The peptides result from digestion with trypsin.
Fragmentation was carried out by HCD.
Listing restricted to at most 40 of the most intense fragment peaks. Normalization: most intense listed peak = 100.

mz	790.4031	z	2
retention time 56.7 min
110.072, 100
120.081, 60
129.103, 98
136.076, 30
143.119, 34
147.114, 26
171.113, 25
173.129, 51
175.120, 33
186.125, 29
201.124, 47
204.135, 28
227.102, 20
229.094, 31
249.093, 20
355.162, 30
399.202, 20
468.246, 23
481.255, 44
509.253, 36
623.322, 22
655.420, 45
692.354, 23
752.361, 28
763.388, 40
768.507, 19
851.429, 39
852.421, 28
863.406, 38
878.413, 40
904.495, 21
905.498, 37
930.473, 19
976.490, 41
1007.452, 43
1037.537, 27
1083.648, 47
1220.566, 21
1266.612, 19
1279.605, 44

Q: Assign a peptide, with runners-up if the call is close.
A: SLIDNSVVESFGAGGK
Est. probability: 99%

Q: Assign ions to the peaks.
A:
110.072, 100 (?)
120.081, 60 (Imm-F)
129.103, 98 (y1-H2O)
136.076, 30 (?)
143.119, 34 (?)
147.114, 26 (y1)
171.113, 25 (?)
173.129, 51 (a2)
175.120, 33 (?)
186.125, 29 (y2-H2O)
201.124, 47 (b2)
204.135, 28 (y2)
227.102, 20 (?)
229.094, 31 (?)
249.093, 20 (?)
355.162, 30 (?)
399.202, 20 (?)
468.246, 23 (?)
481.255, 44 (?)
509.253, 36 (?)
623.322, 22 (y7)
655.420, 45 (?)
692.354, 23 (?)
752.361, 28 (y8)
763.388, 40 (?)
768.507, 19 (?)
851.429, 39 (y9)
852.421, 28 (?)
863.406, 38 (?)
878.413, 40 (?)
904.495, 21 (?)
905.498, 37 (?)
930.473, 19 (?)
976.490, 41 (?)
1007.452, 43 (?)
1037.537, 27 (y11)
1083.648, 47 (?)
1220.566, 21 (?)
1266.612, 19 (y13)
1279.605, 44 (?)

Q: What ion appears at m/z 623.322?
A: m/z 623.322 is due to y7, that is, the last 7 residues (SFGAGGK), charge 1+.

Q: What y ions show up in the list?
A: y1, y2, y7, y8, y9, y11 and y13.

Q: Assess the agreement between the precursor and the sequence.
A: Computed m/z 790.4018, giving +1.7 ppm error.

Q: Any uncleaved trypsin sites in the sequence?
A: No missed sites.